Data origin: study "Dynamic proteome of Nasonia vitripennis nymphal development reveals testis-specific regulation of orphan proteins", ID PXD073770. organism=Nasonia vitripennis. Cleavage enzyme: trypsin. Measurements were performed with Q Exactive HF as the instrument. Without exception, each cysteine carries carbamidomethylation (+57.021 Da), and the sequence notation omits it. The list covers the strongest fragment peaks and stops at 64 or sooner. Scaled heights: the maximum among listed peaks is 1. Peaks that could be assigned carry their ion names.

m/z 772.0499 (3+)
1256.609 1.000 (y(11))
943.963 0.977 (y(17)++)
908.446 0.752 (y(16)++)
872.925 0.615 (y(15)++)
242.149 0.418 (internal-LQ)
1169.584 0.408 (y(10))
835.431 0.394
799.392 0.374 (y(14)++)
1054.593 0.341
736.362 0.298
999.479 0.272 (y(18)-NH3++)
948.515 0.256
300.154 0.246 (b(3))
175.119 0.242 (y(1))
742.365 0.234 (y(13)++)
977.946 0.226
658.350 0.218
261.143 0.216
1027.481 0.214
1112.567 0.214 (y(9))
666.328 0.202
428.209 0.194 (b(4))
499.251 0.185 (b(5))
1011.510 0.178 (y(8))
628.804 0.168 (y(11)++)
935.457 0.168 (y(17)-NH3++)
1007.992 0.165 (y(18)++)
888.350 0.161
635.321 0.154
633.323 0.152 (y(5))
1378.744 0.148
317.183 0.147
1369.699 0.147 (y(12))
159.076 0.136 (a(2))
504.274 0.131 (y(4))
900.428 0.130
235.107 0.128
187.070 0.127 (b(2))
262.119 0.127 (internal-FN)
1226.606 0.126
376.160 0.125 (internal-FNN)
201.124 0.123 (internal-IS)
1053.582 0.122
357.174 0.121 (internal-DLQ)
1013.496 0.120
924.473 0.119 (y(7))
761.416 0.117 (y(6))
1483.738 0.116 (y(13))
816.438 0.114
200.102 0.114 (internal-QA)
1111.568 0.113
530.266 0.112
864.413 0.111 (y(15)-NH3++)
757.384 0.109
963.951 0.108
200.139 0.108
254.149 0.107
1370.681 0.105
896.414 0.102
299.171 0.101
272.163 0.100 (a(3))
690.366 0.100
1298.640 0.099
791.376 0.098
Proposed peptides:
* ADLQAAFNNISGTSYKEETVR - high
Mods: none
Elemental formula: C99H156N28O36
Mass error: +1.8 ppm
Share of listed intensity explained: 64%
Precursor neutral mass: 2313.128 Da
Order not shown by the fragments: A1-D2, E18-V20
Another precursor seems to contribute: TGSADYIVTGAWSSK, charge 2, m/z 771.88; its peaks: y(7) 736.362, y(8) 835.431, y(9) 948.515, y(11) 1226.606